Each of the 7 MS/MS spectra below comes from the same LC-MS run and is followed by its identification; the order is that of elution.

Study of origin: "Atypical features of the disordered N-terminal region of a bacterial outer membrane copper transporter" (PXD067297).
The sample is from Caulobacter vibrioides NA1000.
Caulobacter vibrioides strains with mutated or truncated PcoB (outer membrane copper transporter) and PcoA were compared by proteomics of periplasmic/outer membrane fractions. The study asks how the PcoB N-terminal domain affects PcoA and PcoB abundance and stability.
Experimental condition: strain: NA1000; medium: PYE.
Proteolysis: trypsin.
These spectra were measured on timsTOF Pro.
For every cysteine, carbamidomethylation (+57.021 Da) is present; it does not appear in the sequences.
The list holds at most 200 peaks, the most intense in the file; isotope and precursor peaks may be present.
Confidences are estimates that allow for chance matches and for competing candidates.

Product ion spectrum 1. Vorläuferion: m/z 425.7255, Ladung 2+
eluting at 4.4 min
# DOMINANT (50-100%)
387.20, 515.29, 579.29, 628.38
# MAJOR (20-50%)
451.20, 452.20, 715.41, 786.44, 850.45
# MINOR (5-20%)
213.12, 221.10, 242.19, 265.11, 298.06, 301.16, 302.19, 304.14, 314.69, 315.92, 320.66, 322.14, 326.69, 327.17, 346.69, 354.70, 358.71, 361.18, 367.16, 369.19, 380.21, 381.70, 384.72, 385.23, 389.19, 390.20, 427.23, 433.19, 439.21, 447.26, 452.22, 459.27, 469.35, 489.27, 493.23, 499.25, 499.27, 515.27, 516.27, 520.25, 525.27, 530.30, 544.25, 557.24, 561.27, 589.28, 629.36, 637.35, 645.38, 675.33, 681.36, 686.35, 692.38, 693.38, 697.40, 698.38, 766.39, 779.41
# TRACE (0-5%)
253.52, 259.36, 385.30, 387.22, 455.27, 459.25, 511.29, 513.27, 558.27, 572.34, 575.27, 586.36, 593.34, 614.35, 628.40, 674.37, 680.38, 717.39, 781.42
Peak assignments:
* 314.69 = y5-64(2+)
* 346.69 = y5(2+)
* 387.20 = y3-64
* 390.20 = y6(2+)
* 433.19 = y3-18
* 451.20 = y3
* 511.29 = b5-18
* 515.29 = y4-64
* 579.29 = y4
* 628.38 = y5-64
* 674.37 = y5-18
* 692.38 = y5
* 715.41 = y6-64
* 779.41 = y6
Suggested sequence: ASLKEM(ox)R (fairly confident)
Modified residues: oxidation on M6; Precursor mass error: -1.6 ppm; Cleavages seen: 4 of 6; Protein match: ATP synthase gamma chain (atpG, B8H5I1); Stretches of unproven order: E5-R7

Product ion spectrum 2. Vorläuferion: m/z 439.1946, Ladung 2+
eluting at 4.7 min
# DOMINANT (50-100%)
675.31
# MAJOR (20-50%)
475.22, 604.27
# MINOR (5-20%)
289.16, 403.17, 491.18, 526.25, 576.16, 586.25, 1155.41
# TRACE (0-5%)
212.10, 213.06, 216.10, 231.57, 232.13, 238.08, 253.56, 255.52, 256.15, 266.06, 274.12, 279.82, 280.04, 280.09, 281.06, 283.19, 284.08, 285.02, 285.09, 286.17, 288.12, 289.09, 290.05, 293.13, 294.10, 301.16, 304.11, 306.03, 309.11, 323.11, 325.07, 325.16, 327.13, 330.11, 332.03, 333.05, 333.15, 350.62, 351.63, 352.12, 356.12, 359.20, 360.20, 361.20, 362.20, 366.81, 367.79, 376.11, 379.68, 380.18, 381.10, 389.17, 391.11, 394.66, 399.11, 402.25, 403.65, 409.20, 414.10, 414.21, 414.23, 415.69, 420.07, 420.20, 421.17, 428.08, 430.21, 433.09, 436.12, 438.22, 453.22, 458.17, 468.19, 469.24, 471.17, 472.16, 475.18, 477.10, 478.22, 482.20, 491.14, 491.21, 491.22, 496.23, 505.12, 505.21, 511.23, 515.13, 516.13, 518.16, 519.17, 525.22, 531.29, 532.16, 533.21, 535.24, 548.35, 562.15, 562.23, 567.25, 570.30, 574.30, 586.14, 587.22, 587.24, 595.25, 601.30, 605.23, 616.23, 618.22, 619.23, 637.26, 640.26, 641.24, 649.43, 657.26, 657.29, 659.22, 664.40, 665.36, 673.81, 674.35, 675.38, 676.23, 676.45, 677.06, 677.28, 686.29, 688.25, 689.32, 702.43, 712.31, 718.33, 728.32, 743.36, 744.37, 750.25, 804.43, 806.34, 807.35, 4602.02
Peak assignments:
* 274.12 = b3
* 360.20 = y3
* 403.17 = b4
* 475.22 = y4
* 586.25 = y5-18
* 587.24 = y5-17
* 604.27 = y5
* 657.29 = y6-18
* 675.31 = y6
* 806.34 = y7
Suggested sequence: AMAEDQGR (confident)
Modified residues: none; Precursor mass error: -1.5 ppm; Cleavages seen: 5 of 7; Protein match: Sodium export permease protein (CCNA_03407, A0A0H3CBI4); Stretches of unproven order: Q6-R8

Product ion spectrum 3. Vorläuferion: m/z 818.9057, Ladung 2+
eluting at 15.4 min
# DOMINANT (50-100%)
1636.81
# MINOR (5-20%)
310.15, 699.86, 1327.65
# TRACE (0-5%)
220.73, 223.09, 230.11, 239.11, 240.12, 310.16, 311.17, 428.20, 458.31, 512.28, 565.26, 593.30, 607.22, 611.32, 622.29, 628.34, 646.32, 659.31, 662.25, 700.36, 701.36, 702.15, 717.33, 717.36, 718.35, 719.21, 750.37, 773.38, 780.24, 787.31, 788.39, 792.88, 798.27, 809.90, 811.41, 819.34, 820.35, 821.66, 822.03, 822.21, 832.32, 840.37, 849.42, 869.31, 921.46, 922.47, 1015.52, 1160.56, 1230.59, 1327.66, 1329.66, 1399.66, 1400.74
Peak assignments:
* 239.11 = b2
* 310.15 = b3
* 565.26 = b6
* 622.29 = b7
* 646.32 = y6
* 699.86 = y15(2+)
* 700.36 = y15(2+) isotope
* 717.36 = y7
* 788.39 = y8
* 809.90 = p-18(2+)
* 849.42 = b9
* 1015.52 = y10
* 1230.59 = y13
* 1327.66 = y14
* 1636.81 = p
Suggested sequence: THAPASGNLAAPSSAER (fairly confident)
Modified residues: none; Precursor mass error: +0.2 ppm; Cleavages seen: 8 of 16; Protein match: Translation initiation factor IF-2 (infB, Q9AC25); Stretches of unproven order: T1-H2, A5-S6, N8-L9, P12-R17

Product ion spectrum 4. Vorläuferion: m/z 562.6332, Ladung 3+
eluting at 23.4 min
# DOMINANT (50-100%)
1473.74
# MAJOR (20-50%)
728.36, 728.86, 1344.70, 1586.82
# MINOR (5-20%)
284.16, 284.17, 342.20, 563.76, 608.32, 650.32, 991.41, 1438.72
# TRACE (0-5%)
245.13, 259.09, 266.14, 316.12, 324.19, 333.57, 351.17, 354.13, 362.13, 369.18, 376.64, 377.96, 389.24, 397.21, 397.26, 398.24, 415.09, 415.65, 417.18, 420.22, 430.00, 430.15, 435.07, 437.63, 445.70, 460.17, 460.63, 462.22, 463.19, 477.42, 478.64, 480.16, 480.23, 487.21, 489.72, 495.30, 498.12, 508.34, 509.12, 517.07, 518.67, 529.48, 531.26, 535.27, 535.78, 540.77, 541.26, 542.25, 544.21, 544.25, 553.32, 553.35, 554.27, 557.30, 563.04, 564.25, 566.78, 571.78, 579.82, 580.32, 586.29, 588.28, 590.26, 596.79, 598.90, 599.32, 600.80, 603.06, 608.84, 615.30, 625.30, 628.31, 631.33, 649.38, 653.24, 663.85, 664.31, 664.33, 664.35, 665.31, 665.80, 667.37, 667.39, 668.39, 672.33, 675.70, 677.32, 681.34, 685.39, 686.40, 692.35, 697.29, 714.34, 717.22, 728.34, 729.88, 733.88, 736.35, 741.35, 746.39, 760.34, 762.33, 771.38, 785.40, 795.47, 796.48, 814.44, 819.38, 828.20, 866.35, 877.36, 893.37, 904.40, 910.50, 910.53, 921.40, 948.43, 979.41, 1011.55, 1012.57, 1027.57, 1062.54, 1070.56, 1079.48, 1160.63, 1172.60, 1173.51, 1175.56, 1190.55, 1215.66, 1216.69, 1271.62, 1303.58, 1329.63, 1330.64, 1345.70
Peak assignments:
* 259.09 = int(EE)
* 284.17 = y2
* 316.12 = int(EEG)
* 324.19 = b3-18
* 342.20 = b3
* 397.26 = y3
* 398.24 = y7(2+)
* 553.35 = y5
* 579.82 = y10(2+)
* 599.32 = y11-18(2+)
* 608.32 = y11(2+)
* 663.85 = y12-18(2+)
* 664.33 = y12-17(2+)
* 664.35 = y12-18(2+) isotope
* 667.39 = y6
* 728.36 = y13-18(2+)
* 728.86 = y13-17(2+)
* 785.40 = y14-17(2+)
* 795.47 = y7
* 910.53 = y8
* 1011.55 = y9
* 1190.55 = b11
* 1215.66 = y11
* 1271.62 = b12-18
* 1344.70 = y12
* 1345.70 = y12 isotope
* 1473.74 = y13
* 1586.82 = y14
Suggested sequence: VIEEGFTDKNGVLHK (confident)
Modified residues: none; Precursor mass error: -0.4 ppm; Cleavages seen: 13 of 14; Protein match: K(+)-insensitive pyrophosphate-energized proton pump (hppA, Q9A8J0); Stretches of unproven order: H14-K15

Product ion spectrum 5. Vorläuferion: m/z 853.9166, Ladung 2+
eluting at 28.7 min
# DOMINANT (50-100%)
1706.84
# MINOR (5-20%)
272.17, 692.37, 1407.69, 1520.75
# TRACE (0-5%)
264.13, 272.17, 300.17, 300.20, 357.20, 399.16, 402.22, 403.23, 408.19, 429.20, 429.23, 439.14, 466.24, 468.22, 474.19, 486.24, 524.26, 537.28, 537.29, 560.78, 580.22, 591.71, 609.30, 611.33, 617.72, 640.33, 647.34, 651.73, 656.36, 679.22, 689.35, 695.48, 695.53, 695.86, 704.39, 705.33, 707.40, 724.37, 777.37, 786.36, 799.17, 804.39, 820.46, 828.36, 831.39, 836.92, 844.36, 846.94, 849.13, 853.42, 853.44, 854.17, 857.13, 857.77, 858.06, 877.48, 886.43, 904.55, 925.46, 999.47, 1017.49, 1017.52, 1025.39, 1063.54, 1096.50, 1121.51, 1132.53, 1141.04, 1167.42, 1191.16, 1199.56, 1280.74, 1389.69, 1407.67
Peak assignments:
* 272.17 = a2
* 300.17 = b2
* 429.20 = b3
* 560.78 = y11(2+)
* 692.37 = y6
* 820.46 = y7
* 877.48 = y8
* 1063.54 = y10
* 1199.56 = b12
* 1389.69 = y14-18
* 1407.67 = y14
* 1520.75 = y15
* 1706.84 = p
Suggested sequence: WIETGGGEGKPSVFDK (fairly confident)
Modified residues: none; Precursor mass error: -7.3 ppm; Cleavages seen: 9 of 15; Protein match: Pentapeptide repeat protein (CCNA_02343, A0A0H3C8U2); Stretches of unproven order: T4-G5, G7-E8, P11-S12, V13-K16

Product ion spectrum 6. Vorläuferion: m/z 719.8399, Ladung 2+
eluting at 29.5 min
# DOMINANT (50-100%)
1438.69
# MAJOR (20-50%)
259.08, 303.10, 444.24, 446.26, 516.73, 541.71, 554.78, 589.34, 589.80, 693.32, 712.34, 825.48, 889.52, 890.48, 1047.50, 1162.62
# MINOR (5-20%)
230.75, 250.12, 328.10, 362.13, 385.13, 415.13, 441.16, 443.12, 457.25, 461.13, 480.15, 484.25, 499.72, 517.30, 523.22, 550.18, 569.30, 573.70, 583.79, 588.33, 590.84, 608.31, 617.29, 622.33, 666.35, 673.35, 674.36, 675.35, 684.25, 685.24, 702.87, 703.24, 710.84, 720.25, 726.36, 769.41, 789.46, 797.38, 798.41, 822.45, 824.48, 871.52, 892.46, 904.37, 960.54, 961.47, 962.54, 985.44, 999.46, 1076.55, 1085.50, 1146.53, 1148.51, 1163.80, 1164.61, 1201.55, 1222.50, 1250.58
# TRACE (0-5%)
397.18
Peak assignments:
* 259.08 = b2-18
* 446.26 = y4
* 461.13 = b4-18
* 517.30 = y5
* 550.18 = b5
* 588.33 = y6
* 710.84 = p-18(2+)
* 889.52 = y9
* 904.37 = b9-18
* 960.54 = y10
* 1162.62 = y12
Suggested sequence: EM(ox)SDATSIAAGELK (fairly confident)
Modified residues: oxidation on M2; Precursor mass error: -0.3 ppm; Cleavages seen: 6 of 13; Protein match: SIMPL family protein (CCNA_02378, A0A0H3CAI1); Stretches of unproven order: E1-M2, S3-D4, T6-I8, G11-K14

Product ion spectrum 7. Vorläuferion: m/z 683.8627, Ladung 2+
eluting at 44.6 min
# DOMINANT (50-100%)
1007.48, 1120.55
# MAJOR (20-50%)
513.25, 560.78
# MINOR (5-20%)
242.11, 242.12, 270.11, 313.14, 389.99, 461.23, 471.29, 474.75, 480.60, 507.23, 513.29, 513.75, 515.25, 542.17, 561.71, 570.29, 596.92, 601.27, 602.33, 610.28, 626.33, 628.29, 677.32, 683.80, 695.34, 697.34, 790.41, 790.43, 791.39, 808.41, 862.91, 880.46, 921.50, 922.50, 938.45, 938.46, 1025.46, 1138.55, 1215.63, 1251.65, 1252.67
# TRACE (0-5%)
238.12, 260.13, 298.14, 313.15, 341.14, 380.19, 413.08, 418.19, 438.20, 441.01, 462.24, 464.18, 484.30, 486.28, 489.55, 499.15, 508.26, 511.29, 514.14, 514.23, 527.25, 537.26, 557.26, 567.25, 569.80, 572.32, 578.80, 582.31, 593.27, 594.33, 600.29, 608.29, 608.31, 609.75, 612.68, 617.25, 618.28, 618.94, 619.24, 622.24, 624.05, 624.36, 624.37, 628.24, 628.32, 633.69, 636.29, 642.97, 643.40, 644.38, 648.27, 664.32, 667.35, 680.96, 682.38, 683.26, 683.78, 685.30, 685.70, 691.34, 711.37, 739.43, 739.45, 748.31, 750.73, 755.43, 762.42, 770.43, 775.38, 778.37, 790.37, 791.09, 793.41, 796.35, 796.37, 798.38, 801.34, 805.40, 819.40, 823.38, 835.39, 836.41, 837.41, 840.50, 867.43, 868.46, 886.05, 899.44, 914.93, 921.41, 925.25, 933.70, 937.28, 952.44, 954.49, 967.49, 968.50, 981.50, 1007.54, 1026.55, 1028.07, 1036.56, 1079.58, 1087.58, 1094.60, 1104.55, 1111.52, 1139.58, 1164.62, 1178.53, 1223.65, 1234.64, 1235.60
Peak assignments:
* 242.11 = b3-18
* 260.13 = b3
* 298.14 = int(PAE)
* 313.15 = b4-18
* 511.29 = int(PAAASL)
* 537.26 = int(PAEPAA)
* 600.29 = a7
* 610.28 = b7-18
* 624.37 = y7-18
* 628.29 = b7
* 739.43 = y8
* 778.37 = b9-18
* 796.37 = b9
* 867.43 = b10
* 868.46 = y9
* 921.50 = y10-18
* 922.50 = y10-18 isotope
* 938.45 = b11
* 1007.48 = b12-18
* 1036.56 = y11
* 1120.55 = b13-18
* 1138.55 = b13
* 1251.65 = b14
Suggested sequence: TASAPAEPAAASLLP (confident)
Modified residues: none; Precursor mass error: -2.3 ppm; Cleavages seen: 9 of 14; Protein match: 1-acyl-sn-glycerol-3-phosphate acyltransferase (CCNA_01932, A0A0H3C7S4); Stretches of unproven order: T1-S3, P5-A6, P8-A9, S12-L13